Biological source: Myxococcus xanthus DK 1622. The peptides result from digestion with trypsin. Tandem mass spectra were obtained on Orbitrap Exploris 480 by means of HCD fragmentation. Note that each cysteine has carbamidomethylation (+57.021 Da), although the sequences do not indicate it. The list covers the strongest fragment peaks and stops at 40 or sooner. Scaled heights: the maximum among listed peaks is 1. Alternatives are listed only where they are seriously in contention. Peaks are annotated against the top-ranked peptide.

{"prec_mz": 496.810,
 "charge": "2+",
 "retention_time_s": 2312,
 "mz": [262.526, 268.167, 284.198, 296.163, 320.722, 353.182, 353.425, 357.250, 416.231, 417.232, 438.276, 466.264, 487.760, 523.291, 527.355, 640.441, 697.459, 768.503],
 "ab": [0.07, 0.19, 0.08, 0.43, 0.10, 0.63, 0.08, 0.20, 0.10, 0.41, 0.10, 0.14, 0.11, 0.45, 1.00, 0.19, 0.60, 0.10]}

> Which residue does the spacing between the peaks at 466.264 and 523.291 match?
The gap amounts to 57.027; the matching residue is glycine (G) at residue mass 57.021.

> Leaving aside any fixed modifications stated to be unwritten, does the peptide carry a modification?
Yes, list cyclisation to pyroglutamate on the N-terminus.

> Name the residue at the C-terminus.
Lysine, written K.

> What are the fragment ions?
357.250 y3
527.355 y5
640.441 y6
320.722 y6++
697.459 y7
768.503 y8
296.163 b3
353.182 b4
466.264 b5
523.291 b6
268.167 a3
284.198 int. LGL

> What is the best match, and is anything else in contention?
- [Gln->pyro-Glu]-QLAGLGLLPK [99%]

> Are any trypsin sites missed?
It has none.

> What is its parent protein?
Pyridine nucleotide-disulphide oxidoreductase (MXAN_3962, Q1D5D1), residues 153 to 162.